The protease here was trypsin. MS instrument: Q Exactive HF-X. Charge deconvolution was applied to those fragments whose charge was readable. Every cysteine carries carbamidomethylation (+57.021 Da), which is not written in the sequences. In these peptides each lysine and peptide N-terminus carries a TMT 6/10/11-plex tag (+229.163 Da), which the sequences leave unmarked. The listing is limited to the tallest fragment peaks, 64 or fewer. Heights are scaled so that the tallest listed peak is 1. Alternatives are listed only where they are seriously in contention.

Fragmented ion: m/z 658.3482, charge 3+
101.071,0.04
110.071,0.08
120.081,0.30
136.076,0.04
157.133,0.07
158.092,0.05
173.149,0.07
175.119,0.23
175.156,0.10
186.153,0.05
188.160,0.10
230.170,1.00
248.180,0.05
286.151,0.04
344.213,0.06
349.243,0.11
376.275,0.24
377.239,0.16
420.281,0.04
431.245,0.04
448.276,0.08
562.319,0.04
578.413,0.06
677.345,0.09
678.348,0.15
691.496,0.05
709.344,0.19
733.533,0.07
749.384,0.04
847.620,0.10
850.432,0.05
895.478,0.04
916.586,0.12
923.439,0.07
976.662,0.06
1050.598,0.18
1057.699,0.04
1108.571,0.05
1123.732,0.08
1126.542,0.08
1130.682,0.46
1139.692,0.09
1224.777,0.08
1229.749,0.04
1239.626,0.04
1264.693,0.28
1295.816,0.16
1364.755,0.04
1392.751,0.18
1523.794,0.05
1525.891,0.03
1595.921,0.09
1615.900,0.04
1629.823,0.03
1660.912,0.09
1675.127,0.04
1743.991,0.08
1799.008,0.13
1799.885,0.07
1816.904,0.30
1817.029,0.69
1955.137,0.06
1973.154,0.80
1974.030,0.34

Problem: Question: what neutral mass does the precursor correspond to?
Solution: 1972.023 Da, found by subtracting 1.00728 from the m/z and multiplying the difference by 3.

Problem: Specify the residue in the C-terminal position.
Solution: Arginine, symbol R.

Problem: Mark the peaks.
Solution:
- 175.119: y1
- 709.344: y5
- 923.439: y7
- 1629.823: y11
- 344.213: b1
- 431.245: b2
- 1050.598: b5
- 1264.693: b7
- 1392.751: b8
- 1523.794: b9
- 158.092: y1-NH3
- 286.151: y2-NH3
- 1364.755: a8
- 101.071: imm(Q)
- 120.081: imm(F)
- 230.170: tag ion

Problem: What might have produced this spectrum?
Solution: NSFKDVDQMFQR [99%]